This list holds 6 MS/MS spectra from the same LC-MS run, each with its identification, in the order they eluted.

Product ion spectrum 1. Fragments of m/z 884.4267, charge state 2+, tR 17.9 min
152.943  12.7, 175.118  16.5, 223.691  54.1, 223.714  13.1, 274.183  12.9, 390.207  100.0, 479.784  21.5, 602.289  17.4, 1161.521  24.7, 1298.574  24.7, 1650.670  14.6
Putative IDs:
1. KNNIHC(+57.02)NTIAPN(+0.98)AGSR (0.90)
Mods: carbamidomethylation on C6 and deamidation on N12 | Molecular formula: C71H118N26O25S | Monoisotopic mass: 1766.8482 Da | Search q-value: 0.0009 | Taxon: Mus musculus | Observed mass: 1766.839 Da | Residues the ladder does not order: K1-I4, C6-A10, P11-N12, A13-S15
Marked peaks:
152.943  12.7 unassigned, 175.118  16.5 y1, 223.691  54.1 unassigned, 223.714  13.1 unassigned, 274.183  12.9 unassigned, 390.207  100.0 y4, 479.784  21.5 unassigned, 602.289  17.4 y6, 1161.521  24.7 y11, 1298.574  24.7 y12, 1650.670  14.6 unassigned

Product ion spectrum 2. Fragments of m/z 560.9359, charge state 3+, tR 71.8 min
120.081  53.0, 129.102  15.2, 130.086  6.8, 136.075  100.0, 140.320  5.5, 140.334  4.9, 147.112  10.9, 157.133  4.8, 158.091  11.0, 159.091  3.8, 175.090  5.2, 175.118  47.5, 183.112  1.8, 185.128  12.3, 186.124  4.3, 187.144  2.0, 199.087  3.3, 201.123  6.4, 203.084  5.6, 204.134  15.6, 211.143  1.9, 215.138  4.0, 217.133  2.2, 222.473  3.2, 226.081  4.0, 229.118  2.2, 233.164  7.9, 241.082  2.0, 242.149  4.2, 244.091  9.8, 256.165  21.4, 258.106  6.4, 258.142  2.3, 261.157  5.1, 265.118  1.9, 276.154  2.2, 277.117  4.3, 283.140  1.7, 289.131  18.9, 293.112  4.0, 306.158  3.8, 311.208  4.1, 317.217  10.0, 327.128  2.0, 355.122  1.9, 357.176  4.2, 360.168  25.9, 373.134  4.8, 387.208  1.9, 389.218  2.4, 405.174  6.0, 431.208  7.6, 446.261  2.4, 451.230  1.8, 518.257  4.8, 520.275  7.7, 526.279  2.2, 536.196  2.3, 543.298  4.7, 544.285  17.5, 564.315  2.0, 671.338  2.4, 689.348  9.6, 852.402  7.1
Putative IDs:
1. FLQEFYYENELGK at M+1 (0.99)
Mods: none | Molecular formula: C80H110N16O24 | Monoisotopic mass: 1678.7879 Da | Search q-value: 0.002 | Taxon: Mus musculus | Observed mass: 1679.786 Da (M+1 peak) | Residues the ladder does not order: F1-L2, F5-Y6, E8-N9
Marked peaks:
120.081  53.0 immonium F, 129.102  15.2 y1-H2O, 130.086  6.8 y1-NH3, 136.075  100.0 immonium Y, 140.320  5.5 unassigned, 140.334  4.9 unassigned, 147.112  10.9 y1, 157.133  4.8 unassigned, 158.091  11.0 unassigned, 159.091  3.8 unassigned, 175.090  5.2 unassigned, 175.118  47.5 unassigned, 183.112  1.8 unassigned, 185.128  12.3 unassigned, 186.124  4.3 y2-H2O, 187.144  2.0 unassigned, 199.087  3.3 unassigned, 201.123  6.4 unassigned, 203.084  5.6 unassigned, 204.134  15.6 y2, 211.143  1.9 unassigned, 215.138  4.0 unassigned, 217.133  2.2 unassigned, 222.473  3.2 unassigned, 226.081  4.0 internal EN-H2O, 229.118  2.2 unassigned, 233.164  7.9 a2, 241.082  2.0 unassigned, 242.149  4.2 internal LQ, 244.091  9.8 internal EN, 256.165  21.4 unassigned, 258.106  6.4 internal QE, 258.142  2.3 unassigned, 261.157  5.1 b2, 265.118  1.9 internal YE-CO, 276.154  2.2 unassigned, 277.117  4.3 internal EF, 283.140  1.7 unassigned, 289.131  18.9 unassigned, 293.112  4.0 internal YE, 306.158  3.8 unassigned, 311.208  4.1 unassigned, 317.217  10.0 y3, 327.128  2.0 unassigned, 355.122  1.9 internal ENE-H2O, 357.176  4.2 internal NEL, 360.168  25.9 unassigned, 373.134  4.8 internal ENE, 387.208  1.9 unassigned, 389.218  2.4 b3, 405.174  6.0 internal QEF, 431.208  7.6 unassigned, 446.261  2.4 y4, 451.230  1.8 unassigned, 518.257  4.8 b4, 520.275  7.7 unassigned, 526.279  2.2 unassigned, 536.196  2.3 internal YENE, 543.298  4.7 unassigned, 544.285  17.5 unassigned, 564.315  2.0 unassigned, 671.338  2.4 y6-H2O, 689.348  9.6 y6, 852.402  7.1 y7

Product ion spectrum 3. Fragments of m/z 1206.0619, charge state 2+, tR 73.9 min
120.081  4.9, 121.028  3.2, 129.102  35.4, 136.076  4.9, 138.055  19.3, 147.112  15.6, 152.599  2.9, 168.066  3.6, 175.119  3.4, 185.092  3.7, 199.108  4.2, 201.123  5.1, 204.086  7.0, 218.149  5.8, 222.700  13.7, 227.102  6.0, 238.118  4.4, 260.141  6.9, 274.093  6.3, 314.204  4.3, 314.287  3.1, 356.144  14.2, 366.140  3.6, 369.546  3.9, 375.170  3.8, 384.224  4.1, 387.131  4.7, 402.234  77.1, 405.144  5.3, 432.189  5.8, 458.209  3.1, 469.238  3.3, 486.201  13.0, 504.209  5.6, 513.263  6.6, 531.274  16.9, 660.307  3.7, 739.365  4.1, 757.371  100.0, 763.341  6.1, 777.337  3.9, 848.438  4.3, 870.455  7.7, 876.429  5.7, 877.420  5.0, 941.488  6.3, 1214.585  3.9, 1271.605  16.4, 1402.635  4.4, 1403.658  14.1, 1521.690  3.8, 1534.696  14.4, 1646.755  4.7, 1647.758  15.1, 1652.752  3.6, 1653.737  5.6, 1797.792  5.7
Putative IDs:
1. MKN(+0.98)GMTVLMMGSADALPEEPSAK at M+2 (0.90)
Mods: deamidation on N3 | Molecular formula: C100H169N25O35S4 | Monoisotopic mass: 2408.1096 Da | Taxon: Mus musculus | Observed mass: 2410.109 Da (M+2 peak) | Residues the ladder does not order: M1-K2, M5-V7, S12-D14, P20-S21
Marked peaks:
120.081  4.9 unassigned, 121.028  3.2 unassigned, 129.102  35.4 y1-H2O, 136.076  4.9 unassigned, 138.055  19.3 unassigned, 147.112  15.6 y1, 152.599  2.9 unassigned, 168.066  3.6 unassigned, 175.119  3.4 unassigned, 185.092  3.7 internal PS, 199.108  4.2 internal PE-CO, 201.123  5.1 y2-NH3, 204.086  7.0 unassigned, 218.149  5.8 y2, 222.700  13.7 unassigned, 227.102  6.0 internal PE, 238.118  4.4 unassigned, 260.141  6.9 b2, 274.093  6.3 unassigned, 314.204  4.3 internal TVL, 314.287  3.1 unassigned, 356.144  14.2 internal PEE, 366.140  3.6 unassigned, 369.546  3.9 unassigned, 375.170  3.8 b3, 384.224  4.1 y4-H2O, 387.131  4.7 unassigned, 402.234  77.1 y4, 405.144  5.3 internal N(+0.98)GMT, 432.189  5.8 b4, 458.209  3.1 unassigned, 469.238  3.3 unassigned, 486.201  13.0 unassigned, 504.209  5.6 unassigned, 513.263  6.6 y5-H2O, 531.274  16.9 y5, 660.307  3.7 y6, 739.365  4.1 y7-H2O, 757.371  100.0 y7, 763.341  6.1 b7, 777.337  3.9 unassigned, 848.438  4.3 a8, 870.455  7.7 y8, 876.429  5.7 b8, 877.420  5.0 unassigned, 941.488  6.3 y9, 1214.585  3.9 y12, 1271.605  16.4 y13, 1402.635  4.4 y14, 1403.658  14.1 unassigned, 1521.690  3.8 unassigned, 1534.696  14.4 unassigned, 1646.755  4.7 y16, 1647.758  15.1 y16+i, 1652.752  3.6 b16, 1653.737  5.6 unassigned, 1797.792  5.7 unassigned

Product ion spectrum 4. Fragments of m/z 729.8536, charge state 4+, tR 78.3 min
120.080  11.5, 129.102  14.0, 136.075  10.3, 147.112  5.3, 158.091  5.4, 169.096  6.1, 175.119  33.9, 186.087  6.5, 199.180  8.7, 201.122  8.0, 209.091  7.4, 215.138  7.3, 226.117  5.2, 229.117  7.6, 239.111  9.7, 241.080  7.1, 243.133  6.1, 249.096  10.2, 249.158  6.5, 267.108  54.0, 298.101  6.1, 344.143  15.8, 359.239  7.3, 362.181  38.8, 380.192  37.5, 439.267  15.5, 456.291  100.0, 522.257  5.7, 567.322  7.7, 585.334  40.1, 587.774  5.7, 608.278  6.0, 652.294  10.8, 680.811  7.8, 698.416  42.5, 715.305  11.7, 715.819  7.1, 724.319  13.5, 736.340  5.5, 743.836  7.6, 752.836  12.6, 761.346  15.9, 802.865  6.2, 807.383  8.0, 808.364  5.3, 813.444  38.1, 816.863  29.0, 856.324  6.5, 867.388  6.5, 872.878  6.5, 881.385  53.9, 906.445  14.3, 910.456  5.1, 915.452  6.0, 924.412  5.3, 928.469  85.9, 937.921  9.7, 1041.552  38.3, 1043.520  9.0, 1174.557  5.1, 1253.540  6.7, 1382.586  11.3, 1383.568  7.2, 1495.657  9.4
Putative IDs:
1. HELPMQAVHMEGSGQELLDDLEPALR at M+1 (0.99)
Mods: none | Molecular formula: C124H199N35O42S2 | Monoisotopic mass: 2914.3953 Da | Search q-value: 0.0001 | Taxon: Mus musculus | Observed mass: 2915.385 Da (M+1 peak) | Residues the ladder does not order: H1-E2, P4-M5, A24-L25
Marked peaks:
120.080  11.5 unassigned, 129.102  14.0 unassigned, 136.075  10.3 unassigned, 147.112  5.3 unassigned, 158.091  5.4 y1-NH3, 169.096  6.1 internal PA, 175.119  33.9 y1, 186.087  6.5 internal GQ, 199.180  8.7 unassigned, 201.122  8.0 internal LD-CO, 209.091  7.4 unassigned, 215.138  7.3 internal EL-CO, 226.117  5.2 unassigned, 229.117  7.6 internal LD, 239.111  9.7 a2, 241.080  7.1 unassigned, 243.133  6.1 internal EL, 249.096  10.2 b2-H2O, 249.158  6.5 unassigned, 267.108  54.0 b2, 298.101  6.1 unassigned, 344.143  15.8 internal LDD, 359.239  7.3 y3, 362.181  38.8 b3-H2O, 380.192  37.5 b3, 439.267  15.5 y4-NH3, 456.291  100.0 y4, 522.257  5.7 b9(2+), 567.322  7.7 y5-H2O, 585.334  40.1 y5, 587.774  5.7 b10(2+), 608.278  6.0 b5, 652.294  10.8 b11(2+), 680.811  7.8 b12(2+), 698.416  42.5 y6, 715.305  11.7 unassigned, 715.819  7.1 b13-NH3(2+), 724.319  13.5 b13(2+), 736.340  5.5 b6, 743.836  7.6 b14-H2O(2+), 752.836  12.6 b14(2+), 761.346  15.9 unassigned, 802.865  6.2 unassigned, 807.383  8.0 b7, 808.364  5.3 unassigned, 813.444  38.1 y7, 816.863  29.0 b15(2+), 856.324  6.5 unassigned, 867.388  6.5 unassigned, 872.878  6.5 b16-NH3(2+), 881.385  53.9 b16(2+), 906.445  14.3 b8, 910.456  5.1 y8-H2O, 915.452  6.0 unassigned, 924.412  5.3 unassigned, 928.469  85.9 y8, 937.921  9.7 b17(2+), 1041.552  38.3 y9, 1043.520  9.0 unassigned, 1174.557  5.1 b10, 1253.540  6.7 unassigned, 1382.586  11.3 unassigned, 1383.568  7.2 unassigned, 1495.657  9.4 unassigned

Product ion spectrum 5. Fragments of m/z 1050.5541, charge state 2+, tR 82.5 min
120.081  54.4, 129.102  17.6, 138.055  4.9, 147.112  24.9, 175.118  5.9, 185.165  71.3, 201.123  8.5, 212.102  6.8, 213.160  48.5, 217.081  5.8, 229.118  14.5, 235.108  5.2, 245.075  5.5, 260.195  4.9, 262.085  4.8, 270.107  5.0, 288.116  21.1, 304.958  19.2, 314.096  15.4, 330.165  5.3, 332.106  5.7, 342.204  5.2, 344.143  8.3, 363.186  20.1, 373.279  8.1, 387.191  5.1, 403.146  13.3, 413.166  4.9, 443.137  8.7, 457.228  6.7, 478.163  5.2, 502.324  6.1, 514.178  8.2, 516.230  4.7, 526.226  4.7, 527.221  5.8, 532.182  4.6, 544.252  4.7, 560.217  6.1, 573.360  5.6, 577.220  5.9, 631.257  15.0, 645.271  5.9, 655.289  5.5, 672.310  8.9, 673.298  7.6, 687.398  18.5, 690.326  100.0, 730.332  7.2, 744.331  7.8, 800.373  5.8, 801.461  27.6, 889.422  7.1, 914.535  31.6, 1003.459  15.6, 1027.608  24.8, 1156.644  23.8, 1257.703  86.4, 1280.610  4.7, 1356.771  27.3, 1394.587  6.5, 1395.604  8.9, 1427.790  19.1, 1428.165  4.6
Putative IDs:
1. IVEN(+0.98)SEAVTEILNNAELLK (0.99)
Mods: deamidation on N4 | Molecular formula: C91H154N22O34 | Monoisotopic mass: 2099.0998 Da | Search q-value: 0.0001 | Taxon: Mus musculus | Observed mass: 2099.094 Da | Residues the ladder does not order: I1-V2
Marked peaks:
120.081  54.4 unassigned, 129.102  17.6 y1-H2O, 138.055  4.9 unassigned, 147.112  24.9 y1, 175.118  5.9 unassigned, 185.165  71.3 a2, 201.123  8.5 internal VT, 212.102  6.8 unassigned, 213.160  48.5 b2, 217.081  5.8 internal SE, 229.118  14.5 internal VE, 235.108  5.2 unassigned, 245.075  5.5 internal EN(+0.98), 260.195  4.9 y2, 262.085  4.8 unassigned, 270.107  5.0 internal SEA-H2O, 288.116  21.1 internal SEA, 304.958  19.2 unassigned, 314.096  15.4 internal EN(+0.98)S-H2O, 330.165  5.3 internal VTE, 332.106  5.7 internal EN(+0.98)S, 342.204  5.2 b3, 344.143  8.3 internal VEN(+0.98), 363.186  20.1 unassigned, 373.279  8.1 y3, 387.191  5.1 unassigned, 403.146  13.3 internal N(+0.98)SEA, 413.166  4.9 unassigned, 443.137  8.7 unassigned, 457.228  6.7 b4, 478.163  5.2 unassigned, 502.324  6.1 y4, 514.178  8.2 unassigned, 516.230  4.7 unassigned, 526.226  4.7 unassigned, 527.221  5.8 unassigned, 532.182  4.6 unassigned, 544.252  4.7 b5, 560.217  6.1 unassigned, 573.360  5.6 y5, 577.220  5.9 unassigned, 631.257  15.0 unassigned, 645.271  5.9 unassigned, 655.289  5.5 b6-H2O, 672.310  8.9 unassigned, 673.298  7.6 b6, 687.398  18.5 y6, 690.326  100.0 unassigned, 730.332  7.2 unassigned, 744.331  7.8 b7, 800.373  5.8 unassigned, 801.461  27.6 y7, 889.422  7.1 unassigned, 914.535  31.6 y8, 1003.459  15.6 unassigned, 1027.608  24.8 y9, 1156.644  23.8 y10, 1257.703  86.4 y11, 1280.610  4.7 unassigned, 1356.771  27.3 y12, 1394.587  6.5 unassigned, 1395.604  8.9 unassigned, 1427.790  19.1 y13, 1428.165  4.6 unassigned

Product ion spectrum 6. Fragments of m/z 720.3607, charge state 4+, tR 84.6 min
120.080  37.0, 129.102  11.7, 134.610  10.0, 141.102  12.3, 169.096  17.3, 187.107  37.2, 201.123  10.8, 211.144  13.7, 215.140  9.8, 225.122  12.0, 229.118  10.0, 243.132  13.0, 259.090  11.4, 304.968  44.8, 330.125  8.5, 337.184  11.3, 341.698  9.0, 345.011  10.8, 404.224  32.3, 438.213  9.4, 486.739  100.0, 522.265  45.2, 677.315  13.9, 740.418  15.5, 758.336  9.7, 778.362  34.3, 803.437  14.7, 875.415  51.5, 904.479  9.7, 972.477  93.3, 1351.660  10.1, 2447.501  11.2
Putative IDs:
1. APPAANPLATMSVELEEALPPTSADGTAR at M+1 (0.90)
Mods: none | Molecular formula: C123H201N33O44S | Monoisotopic mass: 2876.4226 Da | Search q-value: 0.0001 | Taxon: Mus musculus | Observed mass: 2877.414 Da (M+1 peak) | Residues the ladder does not order: A1-P2, P3-A4, A5-N6, P7-A9, M11-L19, S23-D25, G26-R29
Marked peaks:
120.080  37.0 unassigned, 129.102  11.7 unassigned, 134.610  10.0 unassigned, 141.102  12.3 a2, 169.096  17.3 b2, 187.107  37.2 internal SV, 201.123  10.8 internal VE-CO, 211.144  13.7 internal PL, 215.140  9.8 internal EL-CO, 225.122  12.0 internal EL-H2O, 229.118  10.0 internal VE, 243.132  13.0 internal EL, 259.090  11.4 internal EE, 304.968  44.8 unassigned, 330.125  8.5 unassigned, 337.184  11.3 b4, 341.698  9.0 unassigned, 345.011  10.8 unassigned, 404.224  32.3 y4, 438.213  9.4 y9(2+), 486.739  100.0 y10(2+), 522.265  45.2 b6, 677.315  13.9 y7, 740.418  15.5 unassigned, 758.336  9.7 unassigned, 778.362  34.3 y8, 803.437  14.7 b9, 875.415  51.5 y9, 904.479  9.7 b10, 972.477  93.3 y10, 1351.660  10.1 unassigned, 2447.501  11.2 unassigned

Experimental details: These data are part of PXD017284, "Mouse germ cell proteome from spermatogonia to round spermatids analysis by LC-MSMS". Sample organism: Mus musculus. Lysis in urea/thiourea/SDS buffer, DTT reduction, IAM alkylation, trypsin digestion; high-pH reversed-phase fractionation into five fractions; Ultimate 3000 nanoLC with Q Exactive HF data-dependent MS/MS. Enzymatic digestion was performed using trypsin. Mass spectrometer Q Exactive HF, fragmentation HCD.